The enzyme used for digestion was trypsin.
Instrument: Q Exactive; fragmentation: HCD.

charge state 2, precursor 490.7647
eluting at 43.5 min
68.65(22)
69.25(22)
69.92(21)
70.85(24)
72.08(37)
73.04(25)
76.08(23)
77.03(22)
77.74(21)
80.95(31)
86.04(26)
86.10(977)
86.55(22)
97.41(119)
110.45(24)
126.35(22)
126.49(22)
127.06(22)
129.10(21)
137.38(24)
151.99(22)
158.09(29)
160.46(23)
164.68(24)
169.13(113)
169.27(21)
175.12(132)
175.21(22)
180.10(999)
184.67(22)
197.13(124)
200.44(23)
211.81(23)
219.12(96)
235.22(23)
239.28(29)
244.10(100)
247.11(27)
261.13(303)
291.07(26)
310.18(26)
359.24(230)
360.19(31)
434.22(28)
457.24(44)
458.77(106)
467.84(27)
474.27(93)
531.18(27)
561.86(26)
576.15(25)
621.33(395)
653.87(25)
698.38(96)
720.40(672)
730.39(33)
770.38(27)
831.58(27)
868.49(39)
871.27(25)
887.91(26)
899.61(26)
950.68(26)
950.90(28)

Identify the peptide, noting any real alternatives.
  LM[Oxidation]VFDLAR [0.99]

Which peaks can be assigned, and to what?
y(1) (175.12), y(3) (359.24), y(4) (474.27), y(5) (621.33), y(6) (720.40), y(7)^2 (434.22), b(2) (261.13), b(3) (360.19), y(1)-NH3 (158.09), y(4)-NH3 (457.24), b(2)-CH4SO (197.13), prec-CH4SO^2 (458.77), int. M[Oxidation]V-CO (219.12), int. M[Oxidation]V (247.11), V immonium (72.08), L/I immonium (86.10)

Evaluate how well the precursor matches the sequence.
The calculated m/z equals 490.7653; accordingly, the error equals -1.3 ppm.

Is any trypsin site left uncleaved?
No.

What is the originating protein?
Basic 7S globulin 2 (Q8RVH5), residues 400 to 407.

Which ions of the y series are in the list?
y1, y3, y4, y5, y6 and y7.